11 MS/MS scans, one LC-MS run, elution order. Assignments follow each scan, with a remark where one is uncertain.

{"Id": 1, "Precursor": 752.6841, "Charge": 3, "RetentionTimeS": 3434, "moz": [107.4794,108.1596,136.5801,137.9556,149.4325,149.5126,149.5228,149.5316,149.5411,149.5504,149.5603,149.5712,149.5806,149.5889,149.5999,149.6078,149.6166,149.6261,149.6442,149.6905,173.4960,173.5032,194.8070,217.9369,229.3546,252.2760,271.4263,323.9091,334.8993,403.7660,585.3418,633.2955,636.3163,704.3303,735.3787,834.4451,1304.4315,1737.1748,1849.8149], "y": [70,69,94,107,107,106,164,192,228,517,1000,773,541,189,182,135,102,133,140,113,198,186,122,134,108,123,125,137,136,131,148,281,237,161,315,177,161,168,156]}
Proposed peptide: (tmtpro)-GGC(cam)GVVGGGGSC(cam)GSVAGAGGTDR
Confidence in the match: 60%
Peak annotations:
633.2955,y7
636.3163,b4
704.3303,y8
735.3787,b5
834.4451,b6

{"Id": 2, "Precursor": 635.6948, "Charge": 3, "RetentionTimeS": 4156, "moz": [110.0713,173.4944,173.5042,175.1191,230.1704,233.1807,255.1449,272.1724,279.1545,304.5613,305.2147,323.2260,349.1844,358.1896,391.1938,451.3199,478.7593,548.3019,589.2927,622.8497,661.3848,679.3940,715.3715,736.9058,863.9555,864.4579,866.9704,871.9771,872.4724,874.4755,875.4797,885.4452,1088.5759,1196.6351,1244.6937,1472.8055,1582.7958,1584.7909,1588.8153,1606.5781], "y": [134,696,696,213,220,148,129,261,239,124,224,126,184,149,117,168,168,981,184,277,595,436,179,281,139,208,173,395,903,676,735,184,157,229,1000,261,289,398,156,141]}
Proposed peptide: (tmtpro)-QDLPNAEEK(tmtpro)PR
Confidence in the match: 99%
Peak annotations:
175.1191,y1
255.1449,y2-NH3
272.1724,y2
305.2147,intact tag
548.3019,b2
622.8497,y8²⁺
661.3848,b3
679.3940,y9²⁺
736.9058,y10²⁺
872.4724,b5
1244.6937,y8
1472.8055,y10

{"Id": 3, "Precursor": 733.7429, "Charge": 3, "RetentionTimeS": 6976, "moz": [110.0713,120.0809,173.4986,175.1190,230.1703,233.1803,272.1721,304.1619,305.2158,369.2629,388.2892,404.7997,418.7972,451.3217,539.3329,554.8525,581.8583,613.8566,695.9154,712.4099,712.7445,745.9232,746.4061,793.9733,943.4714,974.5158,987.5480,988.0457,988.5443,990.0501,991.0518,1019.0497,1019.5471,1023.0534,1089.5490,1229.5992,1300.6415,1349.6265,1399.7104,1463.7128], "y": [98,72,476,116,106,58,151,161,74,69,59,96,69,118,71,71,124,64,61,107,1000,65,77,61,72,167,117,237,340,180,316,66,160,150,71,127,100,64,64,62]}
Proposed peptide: (tmtpro)-K(tmtpro)ITVAGQNC(cam)AFEPR
Confidence in the match: 90%
Peak annotations:
120.0809,imm F
175.1190,y1
272.1721,y2
305.2158,intact tag
369.2629,b1²⁺
1349.6265,y12
Probably co-isolated: (tmtpro)-K(tmtpro)VAGM(ox)DVELTVEER (3+), giving y2 304.1619, y6 746.4061, y8 974.5158, y9 1089.5490, y13 1463.7128

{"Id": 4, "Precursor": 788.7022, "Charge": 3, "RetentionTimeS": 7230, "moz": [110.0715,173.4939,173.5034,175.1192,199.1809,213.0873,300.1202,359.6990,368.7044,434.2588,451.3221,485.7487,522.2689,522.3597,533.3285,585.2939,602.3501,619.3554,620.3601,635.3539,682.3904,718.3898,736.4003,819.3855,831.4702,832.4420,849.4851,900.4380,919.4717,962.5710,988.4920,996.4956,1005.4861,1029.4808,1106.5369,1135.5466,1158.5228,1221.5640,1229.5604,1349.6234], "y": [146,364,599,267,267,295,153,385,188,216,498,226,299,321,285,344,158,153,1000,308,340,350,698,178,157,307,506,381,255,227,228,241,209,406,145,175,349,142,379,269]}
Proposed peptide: (tmtpro)-EVSPDSSEAEELSDC(cam)LHR
Confidence in the match: 99%
Peak annotations:
110.0715,imm H
175.1192,y1
300.1202,internal SPD
434.2588,b1
533.3285,b2
585.2939,y4
602.3501,b3-H2O
620.3601,b3
832.4420,b5
900.4380,y7
919.4717,b6
988.4920,b7-H2O
1029.4808,y8
1135.5466,b8
1158.5228,y9
1229.5604,y10
Probably co-isolated: (tmtpro)-GC(cam)ITIIGGGDTATC(cam)C(cam)AK(tmtpro) (3+), giving y1 451.3221, b2 522.2689, y2 522.3597, b3 635.3539, y3 682.3904, b4 736.4003, b5 849.4851, b6 962.5710

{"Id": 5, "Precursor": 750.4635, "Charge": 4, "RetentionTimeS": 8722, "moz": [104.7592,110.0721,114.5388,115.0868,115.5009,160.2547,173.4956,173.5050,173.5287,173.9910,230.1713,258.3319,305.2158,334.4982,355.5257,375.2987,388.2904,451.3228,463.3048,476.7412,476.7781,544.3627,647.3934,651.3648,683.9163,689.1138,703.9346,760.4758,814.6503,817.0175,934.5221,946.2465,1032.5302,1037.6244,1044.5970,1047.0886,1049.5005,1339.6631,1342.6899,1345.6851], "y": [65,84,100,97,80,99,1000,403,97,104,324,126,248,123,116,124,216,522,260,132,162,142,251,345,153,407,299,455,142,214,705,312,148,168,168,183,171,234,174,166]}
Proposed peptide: (tmtpro)-TSK(tmtpro)PAAEILIK(tmtpro)PQEEK(tmtpro)
Confidence in the match: 90%
Peak annotations:
305.2158,intact tag
451.3228,y1
463.3048,b3²⁺
647.3934,b7²⁺
683.9163,y6²⁺
689.1138,b11³⁺
703.9346,b8²⁺
760.4758,b9²⁺
817.0175,b10²⁺
934.5221,y5
1037.6244,y13²⁺

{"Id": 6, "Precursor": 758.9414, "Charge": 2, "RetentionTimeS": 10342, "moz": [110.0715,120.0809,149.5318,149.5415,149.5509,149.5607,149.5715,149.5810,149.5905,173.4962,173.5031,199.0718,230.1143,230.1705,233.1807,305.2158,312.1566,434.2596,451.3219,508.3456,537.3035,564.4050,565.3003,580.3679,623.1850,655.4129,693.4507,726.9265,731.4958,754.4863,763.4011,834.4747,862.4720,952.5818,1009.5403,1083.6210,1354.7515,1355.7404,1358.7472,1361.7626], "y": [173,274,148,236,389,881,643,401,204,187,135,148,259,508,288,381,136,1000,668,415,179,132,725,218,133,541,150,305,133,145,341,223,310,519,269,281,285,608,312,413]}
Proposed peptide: (tmtpro)-EMPTVFGK(tmtpro)
Confidence in the match: 99%
Peak annotations:
120.0809,imm F
305.2158,intact tag
434.2596,b1
451.3219,y1
508.3456,y2
537.3035,a2
565.3003,b2
655.4129,y3
754.4863,y4
763.4011,b4
834.4747,a5
862.4720,b5
952.5818,y6
1009.5403,b6
1083.6210,y7

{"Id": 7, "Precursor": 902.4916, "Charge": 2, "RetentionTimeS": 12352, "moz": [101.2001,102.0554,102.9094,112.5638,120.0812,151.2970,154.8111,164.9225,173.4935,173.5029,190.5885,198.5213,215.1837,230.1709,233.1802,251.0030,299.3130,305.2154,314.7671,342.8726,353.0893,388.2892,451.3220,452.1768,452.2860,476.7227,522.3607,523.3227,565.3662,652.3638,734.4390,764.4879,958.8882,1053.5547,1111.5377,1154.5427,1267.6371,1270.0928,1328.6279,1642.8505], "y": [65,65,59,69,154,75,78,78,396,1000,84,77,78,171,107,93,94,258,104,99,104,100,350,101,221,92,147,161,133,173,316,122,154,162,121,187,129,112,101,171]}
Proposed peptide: (tmtpro)-FAEVC(cam)EALEK(tmtpro)
Confidence in the match: 99%
Peak annotations:
102.0554,imm E
120.0812,imm F
305.2154,intact tag
451.3220,y1
452.2860,b1
523.3227,b2
652.3638,b3
764.4879,y4
1053.5547,y6
1111.5377,b7

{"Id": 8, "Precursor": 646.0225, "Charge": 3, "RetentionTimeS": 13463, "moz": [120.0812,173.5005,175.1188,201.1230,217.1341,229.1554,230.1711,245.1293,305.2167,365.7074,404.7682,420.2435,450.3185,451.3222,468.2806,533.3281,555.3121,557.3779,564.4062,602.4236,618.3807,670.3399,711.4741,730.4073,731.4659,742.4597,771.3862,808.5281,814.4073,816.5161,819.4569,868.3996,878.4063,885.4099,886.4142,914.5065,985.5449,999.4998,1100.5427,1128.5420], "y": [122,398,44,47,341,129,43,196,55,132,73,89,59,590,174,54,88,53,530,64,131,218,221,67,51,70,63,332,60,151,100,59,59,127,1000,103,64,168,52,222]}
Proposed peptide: (tmtpro)-YSDTDIEPFLK(tmtpro)
Confidence in the match: 99%
Peak annotations:
120.0812,imm F
217.1341,internal PF-CO
245.1293,internal PF
305.2167,intact tag
404.7682,y4²⁺
451.3222,y1
468.2806,b1
555.3121,b2
564.4062,y2
670.3399,b3
711.4741,y3
771.3862,b4
808.5281,y4
868.3996,b5-H2O
886.4142,b5
999.4998,b6
1100.5427,a7
1128.5420,b7

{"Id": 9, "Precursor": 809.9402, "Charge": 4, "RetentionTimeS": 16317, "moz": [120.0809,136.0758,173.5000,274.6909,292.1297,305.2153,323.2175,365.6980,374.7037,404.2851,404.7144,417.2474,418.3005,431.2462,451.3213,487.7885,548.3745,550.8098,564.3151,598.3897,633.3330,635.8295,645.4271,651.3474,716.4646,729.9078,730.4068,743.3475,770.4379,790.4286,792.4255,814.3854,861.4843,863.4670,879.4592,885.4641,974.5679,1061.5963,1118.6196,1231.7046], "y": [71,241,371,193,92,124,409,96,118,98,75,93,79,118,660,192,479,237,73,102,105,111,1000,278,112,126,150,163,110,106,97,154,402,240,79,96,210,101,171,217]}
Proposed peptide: (tmtpro)-VC(cam)SPIISGLYQGAGAPGAGGFGAQAPPK(tmtpro)
Confidence in the match: 90%
Peak annotations:
120.0809,imm F
136.0758,imm Y
274.6909,y2²⁺
292.1297,internal YQ
305.2153,intact tag
323.2175,y3²⁺
404.2851,b1
451.3213,y1
548.3745,y2
564.3151,b2
633.3330,b3-H2O
645.4271,y3
651.3474,b3
716.4646,y4
729.9078,y13²⁺
730.4068,y13²⁺ isotope
861.4843,b5
974.5679,b6
1061.5963,b7
1118.6196,b8
1231.7046,b9

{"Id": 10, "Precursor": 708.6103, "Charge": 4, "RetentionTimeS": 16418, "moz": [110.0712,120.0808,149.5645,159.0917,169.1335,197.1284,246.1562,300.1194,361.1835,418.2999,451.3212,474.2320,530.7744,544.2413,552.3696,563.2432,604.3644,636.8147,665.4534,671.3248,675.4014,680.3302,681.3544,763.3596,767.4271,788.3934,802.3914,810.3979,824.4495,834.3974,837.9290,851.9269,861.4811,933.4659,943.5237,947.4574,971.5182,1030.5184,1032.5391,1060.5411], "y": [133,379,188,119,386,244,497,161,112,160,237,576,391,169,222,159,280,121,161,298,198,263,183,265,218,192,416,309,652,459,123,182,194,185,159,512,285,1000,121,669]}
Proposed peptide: (tmtpro)-FNDEHIPDSPFVVPVASLSDDAR
Confidence in the match: 99%
Peak annotations:
110.0712,imm H
120.0808,imm F
169.1335,internal VP-CO
197.1284,internal VP
246.1562,y2
300.1194,internal PDS
361.1835,y3
474.2320,b5²⁺
530.7744,b6²⁺
544.2413,internal PDSPF
563.2432,y5
636.8147,b8²⁺
671.3248,b9-H2O²⁺
680.3302,b9²⁺
681.3544,b3
763.3596,y7
802.3914,b11²⁺
810.3979,b4
834.3974,y8
837.9290,y16²⁺
851.9269,b12²⁺
933.4659,y9
947.4574,b5
1030.5184,y10
1032.5391,a6
1060.5411,b6

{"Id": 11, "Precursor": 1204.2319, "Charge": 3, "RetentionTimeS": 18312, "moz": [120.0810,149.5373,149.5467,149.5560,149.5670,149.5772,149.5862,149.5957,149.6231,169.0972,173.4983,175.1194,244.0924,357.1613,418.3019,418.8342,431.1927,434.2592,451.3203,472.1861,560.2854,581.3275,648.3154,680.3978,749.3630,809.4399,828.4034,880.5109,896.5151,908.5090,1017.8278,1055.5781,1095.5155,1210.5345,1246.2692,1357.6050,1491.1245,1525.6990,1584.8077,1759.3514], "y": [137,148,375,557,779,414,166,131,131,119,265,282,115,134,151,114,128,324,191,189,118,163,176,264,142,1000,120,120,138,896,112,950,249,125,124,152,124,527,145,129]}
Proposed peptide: (tmtpro)-EFVEVFPMQDSGADGTAPAFDSSTATMNLDR
Confidence in the match: 90%
Peak annotations:
120.0810,imm F
169.0972,internal AP
175.1194,y1
244.0924,internal QD
357.1613,internal PMQ
431.1927,internal PAFD
434.2592,b1
472.1861,internal PMQD
581.3275,b2
648.3154,y5
680.3978,b3
749.3630,y6
809.4399,b4
880.5109,a5
908.5090,b5
1055.5781,b6
1095.5155,y10
1210.5345,y11
1357.6050,y12
1525.6990,y14

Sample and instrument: Origin (species): Mus musculus. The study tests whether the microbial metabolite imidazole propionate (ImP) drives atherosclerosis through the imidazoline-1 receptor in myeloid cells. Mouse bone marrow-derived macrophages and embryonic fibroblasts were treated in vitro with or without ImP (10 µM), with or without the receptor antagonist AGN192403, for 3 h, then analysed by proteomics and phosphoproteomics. Enzyme used for proteolysis: trypsin. Acquired on Orbitrap Fusion with HCD.